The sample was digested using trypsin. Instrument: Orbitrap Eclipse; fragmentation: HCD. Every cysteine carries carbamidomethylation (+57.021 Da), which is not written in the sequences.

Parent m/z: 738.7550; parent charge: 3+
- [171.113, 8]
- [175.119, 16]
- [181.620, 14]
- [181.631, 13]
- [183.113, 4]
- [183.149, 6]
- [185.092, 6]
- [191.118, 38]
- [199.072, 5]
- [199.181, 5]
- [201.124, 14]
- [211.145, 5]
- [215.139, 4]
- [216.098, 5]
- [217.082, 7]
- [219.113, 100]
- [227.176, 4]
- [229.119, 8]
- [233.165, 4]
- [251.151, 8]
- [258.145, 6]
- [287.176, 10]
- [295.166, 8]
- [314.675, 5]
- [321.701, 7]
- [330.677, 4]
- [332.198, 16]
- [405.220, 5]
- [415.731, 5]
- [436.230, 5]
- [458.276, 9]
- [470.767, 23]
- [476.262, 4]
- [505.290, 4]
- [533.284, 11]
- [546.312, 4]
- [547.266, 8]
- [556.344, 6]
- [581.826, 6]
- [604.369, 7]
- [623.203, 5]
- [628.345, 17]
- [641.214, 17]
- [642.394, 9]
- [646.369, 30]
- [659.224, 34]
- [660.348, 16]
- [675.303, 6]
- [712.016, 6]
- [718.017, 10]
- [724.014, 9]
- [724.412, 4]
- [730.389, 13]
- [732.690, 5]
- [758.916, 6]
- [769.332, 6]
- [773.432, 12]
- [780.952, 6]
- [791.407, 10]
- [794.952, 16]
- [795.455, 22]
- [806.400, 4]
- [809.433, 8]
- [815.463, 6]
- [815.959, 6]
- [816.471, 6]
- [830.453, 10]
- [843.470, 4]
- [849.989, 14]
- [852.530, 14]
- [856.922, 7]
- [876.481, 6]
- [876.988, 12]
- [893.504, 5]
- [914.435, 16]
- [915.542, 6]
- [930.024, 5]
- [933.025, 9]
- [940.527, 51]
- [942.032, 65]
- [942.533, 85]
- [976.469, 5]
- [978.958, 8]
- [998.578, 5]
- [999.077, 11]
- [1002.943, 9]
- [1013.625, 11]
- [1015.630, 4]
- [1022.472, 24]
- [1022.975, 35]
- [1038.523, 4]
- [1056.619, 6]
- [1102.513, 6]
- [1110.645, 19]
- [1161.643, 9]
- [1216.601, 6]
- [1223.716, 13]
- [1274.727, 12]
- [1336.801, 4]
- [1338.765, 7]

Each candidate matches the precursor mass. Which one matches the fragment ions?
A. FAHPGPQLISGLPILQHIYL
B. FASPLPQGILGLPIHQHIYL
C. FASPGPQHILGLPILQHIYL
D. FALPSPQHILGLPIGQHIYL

D, peptide FALPSPQHILGLPIGQHIYL. Number of matched b and y ions: 3 for A, 4 for B, 3 for C and 15 for D.

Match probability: 0.99
Peak identities:
295.166  y(2)
730.389  y(6)
843.470  y(7)
940.527  y(8)
470.767  y(8)++
1223.716  y(11)
1336.801  y(12)
849.989  y(15)++
893.504  y(16)++
942.032  y(17)++
998.578  y(18)++
219.113  b(2)
332.198  b(3)
1161.643  b(11)
1274.727  b(12)
933.025  y(17)-H2O++
191.118  a(2)
436.230  int IGQH
476.262  int PQHI
533.284  int PIGQH
547.266  int PSPQH
646.369  int PQHILG
660.348  int PSPQHI
942.533  y(17)++ isotope
999.077  y(18)++ isotope